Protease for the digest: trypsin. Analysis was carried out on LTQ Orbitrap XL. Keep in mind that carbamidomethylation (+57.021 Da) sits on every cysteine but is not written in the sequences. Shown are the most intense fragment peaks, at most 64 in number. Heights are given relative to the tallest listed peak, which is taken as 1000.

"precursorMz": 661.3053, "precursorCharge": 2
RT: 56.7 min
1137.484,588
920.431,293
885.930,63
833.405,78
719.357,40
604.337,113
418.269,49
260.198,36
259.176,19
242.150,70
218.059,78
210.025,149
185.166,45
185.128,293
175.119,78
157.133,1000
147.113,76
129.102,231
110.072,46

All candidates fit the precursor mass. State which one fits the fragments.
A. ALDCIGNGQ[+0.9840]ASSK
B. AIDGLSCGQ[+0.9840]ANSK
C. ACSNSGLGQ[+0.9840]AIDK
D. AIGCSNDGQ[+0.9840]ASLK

D
How many b and y ions match? 3 for A, 3 for B, 1 for C and 9 for D.

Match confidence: fairly confident, 95%
Ions assigned: 129.102 -> y1-18; 147.113 -> y1; 157.133 -> a2; 185.128 -> b2; 218.059 -> internal GC; 242.150 -> b3; 260.198 -> y2; 418.269 -> y4; 719.357 -> y7; 833.405 -> y8; 920.431 -> y9; 1137.484 -> y11